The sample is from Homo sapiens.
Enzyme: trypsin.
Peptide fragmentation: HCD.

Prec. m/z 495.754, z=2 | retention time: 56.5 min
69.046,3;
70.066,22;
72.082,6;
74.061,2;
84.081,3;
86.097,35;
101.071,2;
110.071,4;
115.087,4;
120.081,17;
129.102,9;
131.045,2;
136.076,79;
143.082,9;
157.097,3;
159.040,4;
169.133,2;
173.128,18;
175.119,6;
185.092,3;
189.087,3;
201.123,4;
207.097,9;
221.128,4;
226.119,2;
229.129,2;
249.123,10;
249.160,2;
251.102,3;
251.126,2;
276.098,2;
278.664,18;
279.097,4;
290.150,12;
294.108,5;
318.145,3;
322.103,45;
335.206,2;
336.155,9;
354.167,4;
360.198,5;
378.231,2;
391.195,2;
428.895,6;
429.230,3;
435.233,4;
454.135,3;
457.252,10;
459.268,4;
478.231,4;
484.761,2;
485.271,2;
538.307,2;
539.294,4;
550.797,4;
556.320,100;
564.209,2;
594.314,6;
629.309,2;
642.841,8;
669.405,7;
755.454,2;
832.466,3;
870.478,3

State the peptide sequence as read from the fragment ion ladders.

Neutral precursor mass: 989.493 Da, from m/z 495.754 at charge 2+.

Here is the y series, read from the C-terminus and starting from water plus a proton (19.018):
y1 175.119: +156.101 = R
y3 360.198: +185.079 = possibly A + N, or G + Q (order not shown)
y4 459.268: +99.070 = V
y5 556.320: +97.052 = P
y6 669.405: +113.085 = L/I
y7 832.466: +163.061 = Y
Beyond the last y ion, up to the whole peptide (MH+): 158.03 = D with the terminal +43.01

Here is the b series, read from the N-terminus and starting from a proton (1.007):
b1 159.040: +158.033 = D with the terminal +43.01
b2 322.103: +163.063 = Y

Combined: [Carbamyl]-DYLPV(185.079 Da)R. These steps give only the mass of each gap. I and L are not distinguished.

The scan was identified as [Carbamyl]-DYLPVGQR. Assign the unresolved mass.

185.079 Da is GQ, whose residues add up to 185.080.
Its calculated mass is 989.493 Da, and the precursor gives 989.493.

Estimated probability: 0.99
Peaks accounted for: 70.066 is imm. P, 72.082 is imm. V, 86.097 is imm. L/I, 101.071 is imm. Q, 129.102 is VG-CO internal, 131.045 is a1, 136.076 is imm. Y, 157.097 is VG internal, 159.040 is b1, 175.119 is y1, 278.664 is y5++, 294.108 is a2, 322.103 is b2, 335.206 is y6++, 360.198 is y3, 459.268 is y4, 539.294 is y5-NH3, 556.320 is y5, 669.405 is y6, 832.466 is y7